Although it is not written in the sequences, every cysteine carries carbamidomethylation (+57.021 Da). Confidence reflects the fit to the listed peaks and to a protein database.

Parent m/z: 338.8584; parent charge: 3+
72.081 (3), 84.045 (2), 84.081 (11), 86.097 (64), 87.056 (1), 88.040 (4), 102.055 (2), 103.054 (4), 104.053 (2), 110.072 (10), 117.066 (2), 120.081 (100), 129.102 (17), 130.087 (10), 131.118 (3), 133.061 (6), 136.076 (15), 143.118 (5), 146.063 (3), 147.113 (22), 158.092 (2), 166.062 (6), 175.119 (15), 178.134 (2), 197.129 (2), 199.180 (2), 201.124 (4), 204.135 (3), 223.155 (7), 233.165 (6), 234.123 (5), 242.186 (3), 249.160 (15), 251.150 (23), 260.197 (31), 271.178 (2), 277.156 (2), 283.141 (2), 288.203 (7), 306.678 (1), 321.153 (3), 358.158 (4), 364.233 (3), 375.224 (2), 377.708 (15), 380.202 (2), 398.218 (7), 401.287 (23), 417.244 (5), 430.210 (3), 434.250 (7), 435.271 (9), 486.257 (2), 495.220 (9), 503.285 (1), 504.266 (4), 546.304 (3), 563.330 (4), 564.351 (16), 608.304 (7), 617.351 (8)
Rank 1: FLHIEDIK - very high, 99%
Calculated monoisotopic mass: 1013.5546 Da; Mass error: -1.2 ppm; Source protein: Alpha-1,4 glucan phosphorylase (PSYICH_LOCUS817, A0A9P0CIF6); Residues: 409-416; Measured neutral mass: 1013.553 Da
Annotation: 84.045 = immonium E-H2O | 84.081 = immonium K-NH3 | 86.097 = immonium L/I | 88.040 = immonium D | 102.055 = immonium E | 110.072 = immonium H | 120.081 = immonium F | 129.102 = y1-H2O | 130.087 = y1-NH3 | 147.113 = y1 | 223.155 = internal LH-CO | 233.165 = a2 | 242.186 = y2-H2O | 251.150 = internal LH | 260.197 = y2 | 358.158 = internal IED | 364.233 = internal LHI | 375.224 = y3 | 377.708 = y6 2+ | 398.218 = b3 | 434.250 = y7 2+ | 486.257 = y4-H2O | 495.220 = internal HIED | 504.266 = y4 | 617.351 = y5

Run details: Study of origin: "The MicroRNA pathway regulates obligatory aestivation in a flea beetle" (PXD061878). Sample organism: Psylliodes chrysocephalus. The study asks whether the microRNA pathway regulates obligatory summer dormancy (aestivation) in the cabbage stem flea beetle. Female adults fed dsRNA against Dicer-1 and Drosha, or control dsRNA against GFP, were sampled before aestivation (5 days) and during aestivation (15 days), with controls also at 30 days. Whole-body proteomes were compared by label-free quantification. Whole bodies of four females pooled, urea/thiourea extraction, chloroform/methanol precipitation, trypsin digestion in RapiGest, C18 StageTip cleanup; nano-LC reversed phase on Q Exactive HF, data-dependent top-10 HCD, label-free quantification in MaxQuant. Conditions of this sample: material: whole body, adult females (pool of 4). Digest: trypsin. Fragmented by HCD.